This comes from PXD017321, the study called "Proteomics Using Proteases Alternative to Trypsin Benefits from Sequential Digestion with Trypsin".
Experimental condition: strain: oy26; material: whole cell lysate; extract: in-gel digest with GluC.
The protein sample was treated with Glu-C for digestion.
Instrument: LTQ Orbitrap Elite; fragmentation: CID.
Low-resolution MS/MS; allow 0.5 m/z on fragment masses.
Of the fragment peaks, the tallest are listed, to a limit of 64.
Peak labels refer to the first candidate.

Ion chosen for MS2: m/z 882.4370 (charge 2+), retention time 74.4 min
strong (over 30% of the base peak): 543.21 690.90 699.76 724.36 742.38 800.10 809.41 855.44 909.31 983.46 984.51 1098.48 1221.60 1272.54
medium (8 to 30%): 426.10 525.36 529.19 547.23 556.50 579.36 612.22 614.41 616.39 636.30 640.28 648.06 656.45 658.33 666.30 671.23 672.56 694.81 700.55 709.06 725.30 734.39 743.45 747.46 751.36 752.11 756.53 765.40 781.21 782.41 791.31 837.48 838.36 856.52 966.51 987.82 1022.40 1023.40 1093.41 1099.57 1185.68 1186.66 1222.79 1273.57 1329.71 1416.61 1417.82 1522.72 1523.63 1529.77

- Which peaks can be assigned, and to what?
  y7 (666.30); y8 +D (781.21); y9 +Q (909.31); y10 +L (1022.40); y11 +A (1093.41); y12 +K (1221.60); y15 +DSV (1522.72); b5 (543.21); b6 +K (671.23); b7 +A (742.38); b8 +L (855.44); b9 +Q (983.46); b10 +D (1098.48); b11 +S (1185.68); b12 +S (1272.54); b13 +G (1329.71); b14 +S (1416.61); b15 +L (1529.77); b4-H2O (426.10); b7-H2O (724.36); b8-H2O (837.48); b8-NH3 (838.36); b9-NH3 (966.51); b7 isotope (743.45); b8 isotope (856.52); b9 isotope (984.51); b10 isotope (1099.57); b11 isotope (1186.66); y12 isotope (1222.79); b12 isotope (1273.57); y15 isotope (1523.63)

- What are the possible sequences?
  LQDSVKALQDSSGSLSE (very strong)